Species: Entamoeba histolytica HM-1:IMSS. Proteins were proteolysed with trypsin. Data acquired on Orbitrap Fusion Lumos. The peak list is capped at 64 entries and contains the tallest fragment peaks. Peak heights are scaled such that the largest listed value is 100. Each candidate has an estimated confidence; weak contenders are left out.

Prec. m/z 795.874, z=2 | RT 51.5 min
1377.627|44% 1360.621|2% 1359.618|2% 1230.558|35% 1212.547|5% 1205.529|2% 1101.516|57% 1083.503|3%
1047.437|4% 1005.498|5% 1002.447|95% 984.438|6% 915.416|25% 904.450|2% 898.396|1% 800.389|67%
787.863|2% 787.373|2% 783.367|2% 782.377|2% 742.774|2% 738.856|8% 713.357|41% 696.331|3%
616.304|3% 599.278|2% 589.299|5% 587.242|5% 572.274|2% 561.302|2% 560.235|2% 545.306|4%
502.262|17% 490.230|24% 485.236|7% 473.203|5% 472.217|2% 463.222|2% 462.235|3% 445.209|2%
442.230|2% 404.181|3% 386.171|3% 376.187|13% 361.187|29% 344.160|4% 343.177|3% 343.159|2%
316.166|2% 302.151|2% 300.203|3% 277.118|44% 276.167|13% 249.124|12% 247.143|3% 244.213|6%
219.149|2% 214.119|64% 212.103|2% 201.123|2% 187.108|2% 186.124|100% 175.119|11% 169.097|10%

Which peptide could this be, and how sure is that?
NVFEVSDSPNPETR
Chance of being right: 0.99

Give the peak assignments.
169.097	int VS-H2O
175.119	y1
186.124	a2
187.108	int VS
212.103	int PN
214.119	b2
219.149	int VF-CO
247.143	int VF
249.124	int FE-CO
276.167	y2
277.118	int FE
343.177	b3-H2O
344.160	b3-NH3
361.187	b3
376.187	int VFE
462.235	a4
463.222	int FEVS
472.217	b4-H2O
473.203	b4-NH3
485.236	y4-NH3
490.230	b4
502.262	y4
561.302	a5
572.274	b5-NH3
589.299	b5
599.278	y5-NH3
616.304	y5
696.331	y6-NH3
713.357	y6
738.856	y13++
782.377	y7-H2O
783.367	y7-NH3
800.389	y7
898.396	y8-NH3
915.416	y8
984.438	y9-H2O
1002.447	y9
1083.503	y10-H2O
1101.516	y10
1212.547	y11-H2O
1230.558	y11
1359.618	y12-H2O
1360.621	y12-H2O isotope
1377.627	y12

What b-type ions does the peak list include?
b2, b3, b4 and b5.

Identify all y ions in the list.
y1, y2, y4, y5, y6, y7, y8, y9, y10, y11, y12 and y13.